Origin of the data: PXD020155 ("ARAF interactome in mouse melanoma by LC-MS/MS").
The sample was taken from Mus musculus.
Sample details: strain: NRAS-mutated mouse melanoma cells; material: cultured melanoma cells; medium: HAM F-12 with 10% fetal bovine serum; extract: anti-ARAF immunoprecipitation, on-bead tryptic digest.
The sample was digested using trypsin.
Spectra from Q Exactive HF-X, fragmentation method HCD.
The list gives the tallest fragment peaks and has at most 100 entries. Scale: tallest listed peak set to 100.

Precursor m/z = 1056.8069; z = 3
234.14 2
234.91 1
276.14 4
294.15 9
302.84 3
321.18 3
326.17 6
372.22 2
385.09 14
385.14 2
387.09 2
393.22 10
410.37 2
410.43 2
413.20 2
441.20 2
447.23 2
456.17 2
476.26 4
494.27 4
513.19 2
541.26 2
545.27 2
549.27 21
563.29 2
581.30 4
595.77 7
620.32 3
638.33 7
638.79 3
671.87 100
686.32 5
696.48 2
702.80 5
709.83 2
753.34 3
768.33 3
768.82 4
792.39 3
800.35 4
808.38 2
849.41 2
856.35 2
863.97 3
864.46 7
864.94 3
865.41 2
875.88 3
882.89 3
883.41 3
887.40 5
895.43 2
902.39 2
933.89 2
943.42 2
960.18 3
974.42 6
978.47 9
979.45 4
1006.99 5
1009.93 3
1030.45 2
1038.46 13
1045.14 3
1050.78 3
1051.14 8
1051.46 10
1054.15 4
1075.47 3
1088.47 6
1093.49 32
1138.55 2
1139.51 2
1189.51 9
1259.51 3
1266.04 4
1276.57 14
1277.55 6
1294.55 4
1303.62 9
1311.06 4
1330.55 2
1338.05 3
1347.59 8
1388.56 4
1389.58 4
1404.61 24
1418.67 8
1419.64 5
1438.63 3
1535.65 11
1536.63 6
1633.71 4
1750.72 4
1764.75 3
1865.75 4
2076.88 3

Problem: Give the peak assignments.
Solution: 234.14: y(2) +SK, 321.18: y(3) +S, 549.27: y(5) +PM, 686.32: y(6) +H, 887.40: y(8) +SN, 974.42: y(9) +S, 1088.47: y(10) +N, 1189.51: y(11) +T, 1276.57: y(12) +S, 638.79: y(12)^2, 1347.59: y(13) +A, 1404.61: y(14) +G, 702.80: y(14)^2, 1535.65: y(15) +M, 768.33: y(15)^2, 1750.72: y(17) +SQ, 875.88: y(17)^2, 1865.75: y(18) +D, 1038.46: y(20)^2 +PI, 1266.04: y(25)^2, 1294.55: y(26)^2 +G, 1338.05: y(27)^2 +S, 1388.56: y(28)^2 +T, 294.15: b(3) +HGV, 393.22: b(4) +V, 494.27: b(5) +T, 581.30: b(6) +S, 638.33: b(7) +G, 792.39: b(9) +PG, 849.41: b(10) +G, 978.47: b(11) +E, 1093.49: b(12) +D, 595.77: b(13)^2 +P, 1303.62: b(14) +I, 1418.67: b(15) +D, 709.83: b(15)^2, 753.34: b(16)^2 +S, 1633.71: b(17) +Q, 1764.75: b(18) +M, 882.89: b(18)^2, 1259.51: y(12)-17, 1330.55: y(13)-17, 276.14: b(3)-18, 476.26: b(5)-18, 563.29: b(6)-18, 620.32: b(7)-18, 1075.47: b(12)-18, 808.38: b(17)-18^2, 902.39: b(19)-18^2, 1050.78: prec-18^3, 1051.14: prec-17^3, 326.17: int DPI, 413.20: int PIDS, 441.20: int DPID, 456.17: int PGGED, 541.26: int PIDSQ, 768.82: y(15)^2 isotope

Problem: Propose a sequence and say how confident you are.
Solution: HGVVTSGPGGEDPIDSQMGASTNSSNHPMSSK
Probability: 0.99

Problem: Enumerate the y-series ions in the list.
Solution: y2, y3, y5, y6, y8, y9, y10, y11, y12, y13, y14, y15, y17, y18, y20, y25, y26, y27 and y28.